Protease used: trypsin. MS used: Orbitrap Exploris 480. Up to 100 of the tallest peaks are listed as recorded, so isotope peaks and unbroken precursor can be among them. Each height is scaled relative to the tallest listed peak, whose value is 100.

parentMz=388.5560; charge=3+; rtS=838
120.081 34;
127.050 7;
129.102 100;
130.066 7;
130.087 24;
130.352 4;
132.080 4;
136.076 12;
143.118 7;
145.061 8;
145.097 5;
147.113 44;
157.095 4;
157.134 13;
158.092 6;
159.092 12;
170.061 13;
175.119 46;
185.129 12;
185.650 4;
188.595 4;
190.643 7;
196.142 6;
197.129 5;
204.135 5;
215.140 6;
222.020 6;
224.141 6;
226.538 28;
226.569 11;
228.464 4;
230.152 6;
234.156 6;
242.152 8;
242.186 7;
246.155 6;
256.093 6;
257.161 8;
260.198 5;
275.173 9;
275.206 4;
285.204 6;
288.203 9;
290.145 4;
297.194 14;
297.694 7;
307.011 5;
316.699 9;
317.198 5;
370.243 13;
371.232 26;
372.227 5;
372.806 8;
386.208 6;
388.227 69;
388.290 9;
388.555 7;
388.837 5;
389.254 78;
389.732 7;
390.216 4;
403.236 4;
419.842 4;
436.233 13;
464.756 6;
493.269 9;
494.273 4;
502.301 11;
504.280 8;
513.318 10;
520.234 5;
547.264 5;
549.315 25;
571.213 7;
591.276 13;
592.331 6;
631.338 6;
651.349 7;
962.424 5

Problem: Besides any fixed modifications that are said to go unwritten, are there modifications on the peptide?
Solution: No, nothing to report.

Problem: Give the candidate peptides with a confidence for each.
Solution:
1) RKIDFTQGAK (0.99)

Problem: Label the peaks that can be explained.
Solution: Imm-F = 120.081; y1-H2O = 129.102; y1-NH3 = 130.087; y1 = 147.113; b3-H2O++ = 190.643; b4++ = 257.161; y3 = 275.173; b2 = 285.204; y4-NH3 = 386.208; parent+++ = 388.555; y4 = 403.236; b8-H2O++ = 464.756; y5 = 504.280; b4 = 513.318; y6 = 651.349

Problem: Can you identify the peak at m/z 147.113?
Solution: mz=147.113; ion=y1; description=the last residue (K), charge 1+

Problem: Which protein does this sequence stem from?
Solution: malate synthase (FOMPIDRAFT_1021806, S8FTN2, Fomitopsis schrenkii), residues 138 to 147.

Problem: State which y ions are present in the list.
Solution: y1, y3, y4, y5 and y6.

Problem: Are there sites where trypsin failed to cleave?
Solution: missed=2; after R1 and K2.